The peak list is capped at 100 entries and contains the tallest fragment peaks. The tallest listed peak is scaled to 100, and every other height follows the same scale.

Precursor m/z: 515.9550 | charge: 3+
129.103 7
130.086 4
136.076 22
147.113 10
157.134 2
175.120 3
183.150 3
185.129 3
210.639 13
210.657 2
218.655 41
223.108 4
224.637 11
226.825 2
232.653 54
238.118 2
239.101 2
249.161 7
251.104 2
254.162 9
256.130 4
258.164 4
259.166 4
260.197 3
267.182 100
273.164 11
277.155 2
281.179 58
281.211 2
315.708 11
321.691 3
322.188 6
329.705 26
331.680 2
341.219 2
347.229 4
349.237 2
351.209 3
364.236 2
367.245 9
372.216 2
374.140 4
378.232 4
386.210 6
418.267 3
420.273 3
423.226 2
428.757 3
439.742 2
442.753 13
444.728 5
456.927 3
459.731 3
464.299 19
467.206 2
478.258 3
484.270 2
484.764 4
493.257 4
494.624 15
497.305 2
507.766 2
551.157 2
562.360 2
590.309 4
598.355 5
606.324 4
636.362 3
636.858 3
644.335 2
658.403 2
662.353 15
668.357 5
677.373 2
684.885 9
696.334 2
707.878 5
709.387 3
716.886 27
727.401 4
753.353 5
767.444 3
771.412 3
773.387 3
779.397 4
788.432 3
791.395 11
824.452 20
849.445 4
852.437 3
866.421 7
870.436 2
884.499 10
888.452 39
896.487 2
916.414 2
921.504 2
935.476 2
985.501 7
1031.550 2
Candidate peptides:
1. LPRPPPPEM[Oxidation]PASLK [0.99]
Molecular formula: C70H116N18O19S; Monoisotopic mass: 1544.8385 Da; Cleavages seen: 13 of 13; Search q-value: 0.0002; Residues the ladder does not order: none
Ions assigned: {"129.103": "y1-18", "130.086": "y1-17", "147.113": "y1", "175.120": "b3-18(2+)", "183.150": "a2", "232.653": "b4(2+)", "238.118": "PAS-18 internal", "249.161": "y5-18(2+)", "254.162": "PR internal", "256.130": "PAS internal", "258.164": "y5(2+)", "260.197": "y2", "281.179": "b5(2+)", "329.705": "b6(2+)", "331.680": "y6(2+)", "347.229": "y3", "349.237": "b3-18", "367.245": "b3", "374.140": "PEM[Oxidation] internal", "378.232": "b7(2+)", "418.267": "y4", "442.753": "b8(2+)", "444.728": "y8(2+)", "464.299": "b4", "478.258": "y13(3+)", "493.257": "y9(2+)", "494.624": "precursor-64(3+)", "497.305": "y5-18", "590.309": "y11(2+)", "598.355": "y6-64", "636.362": "y12-64(2+)", "658.403": "b6", "662.353": "y6", "668.357": "y12(2+)", "684.885": "y13-64(2+)", "707.878": "y13-18(2+)", "716.886": "y13(2+)", "727.401": "y7-64", "773.387": "y7-18", "791.395": "y7", "824.452": "y8-64", "870.436": "y8-18", "884.499": "b8", "888.452": "y8", "921.504": "y9-64", "985.501": "y9"}

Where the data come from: Organisms in this study: Caenorhabditis briggsae and Pristionchus pacificus. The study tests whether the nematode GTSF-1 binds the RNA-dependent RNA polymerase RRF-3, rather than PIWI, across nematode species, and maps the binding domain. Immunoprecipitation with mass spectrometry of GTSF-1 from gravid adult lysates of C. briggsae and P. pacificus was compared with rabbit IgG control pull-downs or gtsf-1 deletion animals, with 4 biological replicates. The sample: material: whole animals (gravid adults); genotype: wild type; treatment: IgG control (rabbit IgG); time: adult; extract: immunoprecipitation. Proteins were digested with trypsin. The spectra come from Q Exactive Plus, and fragmentation was by HCD.